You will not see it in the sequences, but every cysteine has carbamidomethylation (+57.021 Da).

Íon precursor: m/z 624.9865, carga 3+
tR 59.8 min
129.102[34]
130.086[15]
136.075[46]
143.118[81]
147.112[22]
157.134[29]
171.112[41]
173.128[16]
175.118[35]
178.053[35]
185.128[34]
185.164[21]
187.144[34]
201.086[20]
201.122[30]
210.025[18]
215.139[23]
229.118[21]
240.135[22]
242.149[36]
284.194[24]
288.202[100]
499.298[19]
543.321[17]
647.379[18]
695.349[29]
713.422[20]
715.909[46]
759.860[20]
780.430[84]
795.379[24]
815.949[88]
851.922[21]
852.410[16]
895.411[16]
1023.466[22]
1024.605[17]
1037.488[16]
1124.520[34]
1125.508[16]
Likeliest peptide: GILASVAHTQAEYEDIR
P(correct): 99%
Mods: none; Molecular formula: C81H129N23O28; Precursor error: -0.0 ppm; Intensity explained: 37%; Neutral mass: 1871.938 Da; Stretches of unproven order: G1-I2, S5-H8, A11-D15
Annotation: 288.202 -> y2; 143.118 -> a2; 136.075 -> imm. Y; 171.112 -> b2; 175.118 -> y1; 1124.520 -> y9; 795.379 -> y14 2+; 284.194 -> b3; 1023.466 -> y8; 851.922 -> y15 2+; 759.860 -> y13 2+; 895.411 -> y7

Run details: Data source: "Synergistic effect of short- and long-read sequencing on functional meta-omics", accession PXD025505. Proteins co-extracted from frozen feces (Qiagen AllPrep, APP buffer precipitation); 1 µg run into one SDS gel band, in-gel reduction, alkylation and trypsin digestion; nanoLC-MS/MS with a 120 min gradient on a Q Exactive HF, data-dependent top-10. Conditions of this sample: organism: human gut metagenome; material: feces; clinical group: healthy; extract: protein fraction from sequential DNA/RNA/protein extraction, in-gel tryptic digest. The proteins had been digested by trypsin. The instrument used was Q Exactive HF.